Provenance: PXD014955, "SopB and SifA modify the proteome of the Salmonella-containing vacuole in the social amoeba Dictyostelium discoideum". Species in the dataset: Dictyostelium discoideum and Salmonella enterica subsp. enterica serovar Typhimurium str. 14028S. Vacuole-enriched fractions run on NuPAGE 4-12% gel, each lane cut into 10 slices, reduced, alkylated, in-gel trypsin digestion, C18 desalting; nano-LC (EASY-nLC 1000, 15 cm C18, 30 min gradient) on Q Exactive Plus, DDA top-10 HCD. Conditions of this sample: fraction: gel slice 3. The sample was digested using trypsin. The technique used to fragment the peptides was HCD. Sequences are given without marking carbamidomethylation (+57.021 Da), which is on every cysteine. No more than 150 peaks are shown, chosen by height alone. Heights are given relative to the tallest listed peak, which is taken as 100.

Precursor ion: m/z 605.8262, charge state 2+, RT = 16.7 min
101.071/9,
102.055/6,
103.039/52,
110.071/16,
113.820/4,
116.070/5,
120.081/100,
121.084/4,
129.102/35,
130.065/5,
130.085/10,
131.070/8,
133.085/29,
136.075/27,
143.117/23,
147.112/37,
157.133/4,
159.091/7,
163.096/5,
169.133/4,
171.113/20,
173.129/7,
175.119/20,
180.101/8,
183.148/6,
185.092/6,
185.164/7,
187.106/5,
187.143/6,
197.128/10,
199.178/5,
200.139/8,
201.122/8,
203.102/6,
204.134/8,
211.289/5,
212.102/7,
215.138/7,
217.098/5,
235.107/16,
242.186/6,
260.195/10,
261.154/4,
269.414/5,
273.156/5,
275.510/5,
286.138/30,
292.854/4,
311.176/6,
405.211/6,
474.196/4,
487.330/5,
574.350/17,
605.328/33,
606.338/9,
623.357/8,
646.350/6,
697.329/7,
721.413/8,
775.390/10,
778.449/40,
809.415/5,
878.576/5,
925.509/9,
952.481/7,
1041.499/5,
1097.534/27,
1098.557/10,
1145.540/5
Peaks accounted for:
m/z 147.112: y1
m/z 260.195: y2
m/z 487.330: y4
m/z 574.350: y5
m/z 721.413: y6
m/z 778.449: y7
m/z 925.509: y8
m/z 171.113: b2
m/z 286.138: b3
m/z 129.102: y1-18
m/z 130.085: y1-17
m/z 242.186: y2-18
m/z 143.117: a2
m/z 101.071: immonium Q
m/z 120.081: immonium F
m/z 121.084: immonium F 13C
Ranked matches:
1. IGDFGFSQVIK	almost certain, 99%
Modifications: none; Mass error: -1.3 ppm; Matched intensity: 42%; Bonds covered: 8 of 10; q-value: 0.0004; Protein: Dual specificity protein kinase shkE (shkE, Q54G43); Organism: Dictyostelium discoideum; Measured neutral mass: 1209.638 Da